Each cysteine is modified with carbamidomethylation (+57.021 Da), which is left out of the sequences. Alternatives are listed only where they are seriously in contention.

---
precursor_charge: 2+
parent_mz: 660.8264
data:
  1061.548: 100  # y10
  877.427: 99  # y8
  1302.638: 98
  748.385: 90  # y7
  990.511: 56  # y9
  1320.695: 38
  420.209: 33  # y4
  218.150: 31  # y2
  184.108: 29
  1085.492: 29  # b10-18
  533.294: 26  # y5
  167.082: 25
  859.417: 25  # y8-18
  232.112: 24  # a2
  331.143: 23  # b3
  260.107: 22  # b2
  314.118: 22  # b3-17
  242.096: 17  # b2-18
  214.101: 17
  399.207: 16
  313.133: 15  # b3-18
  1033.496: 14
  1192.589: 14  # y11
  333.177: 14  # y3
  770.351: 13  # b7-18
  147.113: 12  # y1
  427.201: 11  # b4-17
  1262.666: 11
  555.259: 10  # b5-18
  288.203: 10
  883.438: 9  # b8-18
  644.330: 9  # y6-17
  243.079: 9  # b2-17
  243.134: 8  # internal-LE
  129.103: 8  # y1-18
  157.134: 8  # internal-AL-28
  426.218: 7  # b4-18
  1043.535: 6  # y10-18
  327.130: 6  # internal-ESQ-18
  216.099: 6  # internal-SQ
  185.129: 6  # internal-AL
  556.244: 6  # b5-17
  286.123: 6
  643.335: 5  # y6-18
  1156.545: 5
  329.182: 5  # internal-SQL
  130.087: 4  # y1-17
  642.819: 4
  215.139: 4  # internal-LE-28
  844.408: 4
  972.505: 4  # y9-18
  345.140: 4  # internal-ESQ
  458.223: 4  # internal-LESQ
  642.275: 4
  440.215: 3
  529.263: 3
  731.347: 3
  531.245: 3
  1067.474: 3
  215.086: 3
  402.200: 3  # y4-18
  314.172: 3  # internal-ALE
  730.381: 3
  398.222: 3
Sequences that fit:
1. QMALESQLSDAK (99%)
Modifications: none; Formula: C54H93N15O21S; Theoretical neutral mass: 1319.6391 Da; Explained intensity: 72%; Bonds covered: 10 of 11; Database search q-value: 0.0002; Order not shown by the fragments: S6-Q7

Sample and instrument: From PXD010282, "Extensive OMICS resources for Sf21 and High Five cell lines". The study's record names Spodoptera frugiperda and Trichoplusia ni. The protease used was trypsin. Peaks come from MaxQuant's processed lists, in which most multiply charged fragments are given as 1+.